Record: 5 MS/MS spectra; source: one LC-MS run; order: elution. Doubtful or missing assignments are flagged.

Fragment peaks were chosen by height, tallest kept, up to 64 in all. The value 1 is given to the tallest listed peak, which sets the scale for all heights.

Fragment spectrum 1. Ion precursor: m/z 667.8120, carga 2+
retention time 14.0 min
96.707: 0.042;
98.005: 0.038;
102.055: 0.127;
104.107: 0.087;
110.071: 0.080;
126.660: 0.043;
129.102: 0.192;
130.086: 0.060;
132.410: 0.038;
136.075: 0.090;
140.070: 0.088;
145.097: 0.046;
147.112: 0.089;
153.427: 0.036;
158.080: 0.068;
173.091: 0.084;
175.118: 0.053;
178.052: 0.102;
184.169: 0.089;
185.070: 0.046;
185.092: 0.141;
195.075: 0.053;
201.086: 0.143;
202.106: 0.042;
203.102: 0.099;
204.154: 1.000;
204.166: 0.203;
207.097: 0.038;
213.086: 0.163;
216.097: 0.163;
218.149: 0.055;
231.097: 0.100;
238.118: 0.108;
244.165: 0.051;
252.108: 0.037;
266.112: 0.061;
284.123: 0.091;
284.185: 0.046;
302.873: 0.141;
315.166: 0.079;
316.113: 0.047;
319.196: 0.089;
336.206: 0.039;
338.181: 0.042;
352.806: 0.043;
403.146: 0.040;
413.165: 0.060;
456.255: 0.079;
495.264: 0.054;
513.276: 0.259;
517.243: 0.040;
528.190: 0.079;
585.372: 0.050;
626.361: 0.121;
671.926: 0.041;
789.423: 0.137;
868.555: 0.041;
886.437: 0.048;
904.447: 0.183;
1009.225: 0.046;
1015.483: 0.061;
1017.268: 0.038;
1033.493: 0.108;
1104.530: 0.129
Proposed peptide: ETAEN[Deamidated]YLGHTAK [confident]
Peak assignments: 102.06 = a1, 110.07 = Imm-H, 129.10 = y1-H2O, 130.09 = y1-NH3, 136.08 = Imm-Y, 147.11 = y1, 203.10 = a2, 213.09 = b2-H2O, 218.15 = y2, 231.10 = b2, 284.12 = b3-H2O, 316.11 = internal AEN[Deamidated], 319.20 = y3, 413.17 = b4-H2O, 456.26 = y4, 495.26 = y5-H2O, 513.28 = y5, 517.24 = y9(2+), 528.19 = b5-H2O, 626.36 = y6, 789.42 = y7, 886.44 = y8-H2O, 904.45 = y8, 1015.48 = y9-H2O, 1033.49 = y9, 1104.53 = y10

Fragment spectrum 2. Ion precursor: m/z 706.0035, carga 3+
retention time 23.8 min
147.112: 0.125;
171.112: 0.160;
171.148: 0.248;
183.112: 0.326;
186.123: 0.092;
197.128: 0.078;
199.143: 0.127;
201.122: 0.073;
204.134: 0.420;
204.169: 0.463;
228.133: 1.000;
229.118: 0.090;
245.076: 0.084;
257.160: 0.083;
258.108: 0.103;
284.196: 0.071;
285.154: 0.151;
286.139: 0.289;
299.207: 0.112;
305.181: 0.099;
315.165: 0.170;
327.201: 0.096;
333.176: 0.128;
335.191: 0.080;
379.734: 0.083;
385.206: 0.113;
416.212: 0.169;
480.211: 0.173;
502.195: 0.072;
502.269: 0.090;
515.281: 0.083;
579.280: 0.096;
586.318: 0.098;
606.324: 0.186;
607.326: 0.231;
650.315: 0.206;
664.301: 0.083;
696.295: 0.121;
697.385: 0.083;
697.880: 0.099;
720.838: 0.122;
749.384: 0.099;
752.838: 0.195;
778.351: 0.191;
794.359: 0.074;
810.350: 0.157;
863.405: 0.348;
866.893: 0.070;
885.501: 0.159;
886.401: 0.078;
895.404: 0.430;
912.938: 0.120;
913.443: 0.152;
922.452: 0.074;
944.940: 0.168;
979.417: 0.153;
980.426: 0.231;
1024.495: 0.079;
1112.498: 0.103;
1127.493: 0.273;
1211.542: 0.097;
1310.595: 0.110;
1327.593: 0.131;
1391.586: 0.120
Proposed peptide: no confident match

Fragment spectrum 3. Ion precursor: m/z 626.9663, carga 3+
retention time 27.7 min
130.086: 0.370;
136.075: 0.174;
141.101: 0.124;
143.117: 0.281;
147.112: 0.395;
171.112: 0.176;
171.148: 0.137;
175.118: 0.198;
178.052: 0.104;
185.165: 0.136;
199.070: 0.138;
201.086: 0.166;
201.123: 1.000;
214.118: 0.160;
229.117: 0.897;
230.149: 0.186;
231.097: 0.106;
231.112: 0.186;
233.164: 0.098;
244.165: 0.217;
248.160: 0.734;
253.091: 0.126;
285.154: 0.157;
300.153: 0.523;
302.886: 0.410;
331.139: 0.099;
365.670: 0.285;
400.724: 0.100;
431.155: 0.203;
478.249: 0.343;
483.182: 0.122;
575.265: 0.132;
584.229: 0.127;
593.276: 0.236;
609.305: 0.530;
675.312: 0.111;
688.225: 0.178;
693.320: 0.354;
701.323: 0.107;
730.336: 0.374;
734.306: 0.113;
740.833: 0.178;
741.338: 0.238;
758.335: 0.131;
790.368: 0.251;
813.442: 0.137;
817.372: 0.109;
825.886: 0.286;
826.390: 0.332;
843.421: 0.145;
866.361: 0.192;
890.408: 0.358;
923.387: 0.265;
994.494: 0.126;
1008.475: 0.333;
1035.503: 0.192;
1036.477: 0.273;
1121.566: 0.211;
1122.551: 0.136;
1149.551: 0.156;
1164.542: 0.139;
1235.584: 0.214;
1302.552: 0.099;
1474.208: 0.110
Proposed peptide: VEAVNMAEGIIHDTETK + a sodium ion in place of a proton (+21.982 Da) (site open) [fairly confident]
Peak assignments: 130.09 = y1-NH3, 143.12 = internal AV-CO, 147.11 = y1, 171.11 = internal AV, 201.09 = internal EA, 201.12 = a2, 214.12 = internal VN, 229.12 = b2, 230.15 = y2-H2O, 231.10 = internal TE, 231.11 = y4-NH3(2+), 248.16 = y2, 253.09 = internal HD, 285.15 = internal AVN, 300.15 = b3, 365.67 = y6(2+), 478.25 = y4, 483.18 = internal HDTE, 575.27 = y5-H2O, 593.28 = y5, 701.32 = b13(2+), 730.34 = y6, 740.83 = y13(2+), 741.34 = y13(2+) 13C, 790.37 = y14(2+), 817.37 = y15-NH3(2+), 825.89 = y15(2+), 826.39 = y7-NH3, 843.42 = y7, 866.36 = b8, 890.41 = y16(2+), 923.39 = b9, 1008.48 = a10, 1036.48 = b10, 1121.57 = a11, 1149.55 = b11, 1164.54 = y10, 1235.58 = y11

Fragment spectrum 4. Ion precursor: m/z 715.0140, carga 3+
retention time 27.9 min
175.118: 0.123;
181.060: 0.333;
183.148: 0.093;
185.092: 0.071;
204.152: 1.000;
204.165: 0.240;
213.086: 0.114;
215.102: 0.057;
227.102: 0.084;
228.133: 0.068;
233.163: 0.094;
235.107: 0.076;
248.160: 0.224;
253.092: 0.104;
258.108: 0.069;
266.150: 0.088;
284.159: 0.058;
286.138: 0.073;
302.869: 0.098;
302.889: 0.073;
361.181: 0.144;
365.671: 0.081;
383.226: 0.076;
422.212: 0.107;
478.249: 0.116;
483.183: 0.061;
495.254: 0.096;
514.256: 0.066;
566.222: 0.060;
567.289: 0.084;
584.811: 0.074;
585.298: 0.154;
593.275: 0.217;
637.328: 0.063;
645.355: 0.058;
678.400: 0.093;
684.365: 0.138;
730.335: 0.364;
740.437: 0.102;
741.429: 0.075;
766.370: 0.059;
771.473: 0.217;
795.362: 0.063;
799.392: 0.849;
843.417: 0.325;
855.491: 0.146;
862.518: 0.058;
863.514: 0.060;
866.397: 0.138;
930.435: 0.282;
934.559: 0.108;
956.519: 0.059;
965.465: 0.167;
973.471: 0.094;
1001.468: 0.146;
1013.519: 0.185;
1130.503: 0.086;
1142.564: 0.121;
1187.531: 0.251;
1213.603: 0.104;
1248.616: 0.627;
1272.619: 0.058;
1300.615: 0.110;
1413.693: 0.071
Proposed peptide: ERVEAVN[Deamidated]MAEGIIHDTETK [confident]
Peak assignments: 215.10 = internal VN[Deamidated], 248.16 = y2, 253.09 = internal HD, 258.11 = internal AEG, 286.14 = internal AVN[Deamidated], 365.67 = y6(2+), 422.21 = y7(2+), 478.25 = y4, 483.18 = internal HDTE, 514.26 = b4, 567.29 = b5-H2O, 585.30 = b5, 593.28 = y5, 684.37 = b6, 730.34 = y6, 799.39 = b7, 843.42 = y7, 930.44 = b8, 973.47 = a9, 1001.47 = b9, 1013.52 = y9, 1130.50 = b10, 1142.56 = y10, 1187.53 = b11, 1213.60 = y11, 1272.62 = a12, 1300.62 = b12, 1413.69 = b13

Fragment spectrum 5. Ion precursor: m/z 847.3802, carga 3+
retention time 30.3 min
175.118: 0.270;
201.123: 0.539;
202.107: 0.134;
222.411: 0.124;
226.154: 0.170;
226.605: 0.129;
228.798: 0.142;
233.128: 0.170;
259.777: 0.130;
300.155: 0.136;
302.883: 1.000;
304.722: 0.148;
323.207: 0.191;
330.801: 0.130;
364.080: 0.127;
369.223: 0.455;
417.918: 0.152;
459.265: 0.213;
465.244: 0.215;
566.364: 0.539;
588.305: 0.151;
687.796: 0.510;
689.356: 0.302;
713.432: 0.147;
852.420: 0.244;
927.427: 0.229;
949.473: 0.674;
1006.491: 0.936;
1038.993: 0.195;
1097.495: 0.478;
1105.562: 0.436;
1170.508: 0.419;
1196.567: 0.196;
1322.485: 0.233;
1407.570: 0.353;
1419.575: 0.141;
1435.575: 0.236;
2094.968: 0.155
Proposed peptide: VTGDEWGDNYYLVGPYTEQGVR with a sodium ion in place of a proton (+21.982 Da) (unlocalised) [tentative]
Peak assignments: 175.12 = y1, 201.12 = b2, 459.27 = y4, 588.31 = y5, 689.36 = y6, 852.42 = y7, 949.47 = y8, 1006.49 = y9, 1105.56 = y10, 1170.51 = y20(2+), 1322.49 = b11, 1407.57 = a12, 1435.58 = b12

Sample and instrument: Sampled organism(s): Mus musculus. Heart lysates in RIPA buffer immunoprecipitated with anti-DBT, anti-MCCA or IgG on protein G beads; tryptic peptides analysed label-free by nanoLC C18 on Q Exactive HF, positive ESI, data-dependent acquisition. Sample details: genotype: wild type; treatment: anti-DBT antibody pull-down. Enzyme: trypsin. Fragmentation technique: HCD.